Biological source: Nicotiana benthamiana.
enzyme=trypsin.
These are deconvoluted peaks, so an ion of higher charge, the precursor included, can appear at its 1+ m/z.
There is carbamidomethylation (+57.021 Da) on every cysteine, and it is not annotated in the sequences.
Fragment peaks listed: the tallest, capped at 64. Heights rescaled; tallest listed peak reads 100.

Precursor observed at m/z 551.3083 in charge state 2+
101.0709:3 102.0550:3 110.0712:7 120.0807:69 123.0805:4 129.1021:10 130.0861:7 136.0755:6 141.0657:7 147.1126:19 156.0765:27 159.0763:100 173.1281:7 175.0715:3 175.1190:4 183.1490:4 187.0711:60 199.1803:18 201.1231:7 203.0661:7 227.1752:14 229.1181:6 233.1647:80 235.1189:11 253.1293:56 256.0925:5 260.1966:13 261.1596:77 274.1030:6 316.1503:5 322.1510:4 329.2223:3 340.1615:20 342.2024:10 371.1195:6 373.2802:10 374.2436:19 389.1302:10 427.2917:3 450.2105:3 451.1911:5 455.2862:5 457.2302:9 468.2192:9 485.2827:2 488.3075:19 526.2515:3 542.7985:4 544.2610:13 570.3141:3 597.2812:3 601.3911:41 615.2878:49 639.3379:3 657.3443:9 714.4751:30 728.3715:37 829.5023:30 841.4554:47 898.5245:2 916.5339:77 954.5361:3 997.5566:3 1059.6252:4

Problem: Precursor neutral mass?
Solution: M = (m/z − 1.00728) × 2 = 1100.602 Da.

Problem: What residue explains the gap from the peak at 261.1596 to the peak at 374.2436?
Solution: The step is 113.0840; leucine or isoleucine (L/I) has residue mass 113.0841 and matches it.

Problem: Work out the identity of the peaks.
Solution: imm Q at 101.0709, imm H at 110.0712, imm F at 120.0807, y1+ at 156.0765, internal-LL-CO at 199.1803, internal-LL at 227.1752, a2+ at 233.1647, y2-H2O+ at 235.1189, y2+ at 253.1293, b2+ at 261.1596, y3-H2O+ at 322.1510, y3+ at 340.1615, b3+ at 374.2436, y4-H2O+ at 450.2105, y4-NH3+ at 451.1911, y4+ at 468.2192, prec-NH3++ at 542.7985, y5-H2O+ at 597.2812, y5+ at 615.2878, y6+ at 728.3715, y7+ at 841.4554, y8+ at 954.5361

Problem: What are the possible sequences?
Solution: FLLLFQSPH (0.99)

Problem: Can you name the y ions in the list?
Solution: y1, y2, y3, y4, y5, y6, y7 and y8.